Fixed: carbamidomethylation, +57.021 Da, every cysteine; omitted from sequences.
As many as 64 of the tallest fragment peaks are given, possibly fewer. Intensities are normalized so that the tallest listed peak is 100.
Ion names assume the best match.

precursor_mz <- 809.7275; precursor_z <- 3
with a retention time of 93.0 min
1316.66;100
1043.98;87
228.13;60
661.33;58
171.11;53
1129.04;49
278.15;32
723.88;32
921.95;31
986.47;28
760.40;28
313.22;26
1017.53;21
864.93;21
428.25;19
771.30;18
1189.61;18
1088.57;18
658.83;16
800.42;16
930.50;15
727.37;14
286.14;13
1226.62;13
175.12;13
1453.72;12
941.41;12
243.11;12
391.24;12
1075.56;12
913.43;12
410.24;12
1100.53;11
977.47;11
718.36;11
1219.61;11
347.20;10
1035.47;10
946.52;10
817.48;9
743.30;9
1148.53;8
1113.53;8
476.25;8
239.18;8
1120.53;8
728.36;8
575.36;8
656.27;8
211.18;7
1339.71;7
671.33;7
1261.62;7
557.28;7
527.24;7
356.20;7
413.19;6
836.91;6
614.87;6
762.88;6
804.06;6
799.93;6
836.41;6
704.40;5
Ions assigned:
175.12,y1
347.20,y3
476.25,y4
661.33,y6
760.40,y7
930.50,y9
1017.53,y10
1088.57,y11
1219.61,y12
1316.66,y13
658.83,y13++
1453.72,y14
727.37,y14++
762.88,y15++
836.41,y16++
864.93,y17++
921.95,y18++
986.47,y19++
1043.98,y20++
1100.53,y21++
1129.04,y22++
171.11,b2
228.13,b3
718.36,y14-H2O++
913.43,y18-NH3++
977.47,y19-H2O++
1035.47,y20-NH3++
1120.53,y22-NH3++
804.06,p-NH3+++
286.14,int. GLD
413.19,int. GFAH
557.28,int. PMASGL
836.91,y16++ isotope
Proposed sequence: GLGLDENGFAHPMASGLVGQETAR - confident
Modifications: none
Theoretical neutral mass: 2426.1649 Da
Explained intensity: 67%
Cleavages seen: 19 of 23
Source protein: RuvB-like helicase (NEMVEDRAFT_v1g186514, A7S760)
Position in protein: 23-46
Neutral mass: 2426.161 Da

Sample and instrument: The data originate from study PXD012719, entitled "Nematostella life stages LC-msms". The origin of the sample is Nematostella vectensis. Peptides were generated by digestion with trypsin. The peptide ions were fragmented by HCD; the mass spectrometer was Q Exactive.